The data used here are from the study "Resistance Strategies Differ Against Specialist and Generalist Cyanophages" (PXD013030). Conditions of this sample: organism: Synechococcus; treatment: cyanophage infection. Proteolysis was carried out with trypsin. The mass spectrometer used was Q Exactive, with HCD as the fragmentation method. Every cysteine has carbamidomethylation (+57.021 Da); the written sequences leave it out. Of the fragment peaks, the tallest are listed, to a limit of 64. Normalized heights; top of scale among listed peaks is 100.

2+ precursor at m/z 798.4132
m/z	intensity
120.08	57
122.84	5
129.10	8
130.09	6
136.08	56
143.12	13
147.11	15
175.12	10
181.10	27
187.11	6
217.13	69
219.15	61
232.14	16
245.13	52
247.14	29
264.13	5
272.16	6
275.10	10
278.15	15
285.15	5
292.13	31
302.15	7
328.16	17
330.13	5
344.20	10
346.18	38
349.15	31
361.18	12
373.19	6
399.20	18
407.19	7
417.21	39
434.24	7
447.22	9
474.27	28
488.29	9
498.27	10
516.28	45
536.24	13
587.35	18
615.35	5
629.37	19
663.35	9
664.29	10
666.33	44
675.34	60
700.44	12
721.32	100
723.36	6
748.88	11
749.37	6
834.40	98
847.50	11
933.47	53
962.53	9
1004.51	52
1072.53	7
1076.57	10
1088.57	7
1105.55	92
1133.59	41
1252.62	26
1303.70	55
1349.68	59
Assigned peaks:
721.32  y6
834.40  y7
1105.55  y10
217.13  int FP-CO
219.15  a2
675.34  y12 2+
1349.68  y12
120.08  Imm-F
933.47  y8
1004.51  y9
245.13  int FP
516.28  int PFTAV
666.33  y12-H2O 2+
417.21  int PFTA
346.18  int PFT
247.14  b2
1252.62  y11
629.37  int PFTAVI
328.16  int PFT-H2O
278.15  y2
147.11  y1
536.24  y4
748.88  y13 2+
664.29  y5
344.20  b3
663.35  b6
129.10  y1-H2O
407.19  y3
130.09  y1-NH3
272.16  int TAV
Suggested sequence: VFPFTAVIGQEEMK, probability 99%
Modified residues: none
Monoisotopic mass: 1594.8065 Da
Share of listed intensity explained: 69%
Measured neutral mass: 1594.812 Da
Stretches of unproven order: none
Looks chimeric with: YQGLGNDFLILEGR, 2+, precursor 797.91. Ions: y1 175.12, y2 232.14, b2 292.13, b3 349.15, y3 361.18, y4 474.27, y5 587.35, y6 700.44, y7 847.50, y8 962.53, y9 1076.57, y10 1133.59, y12 1303.70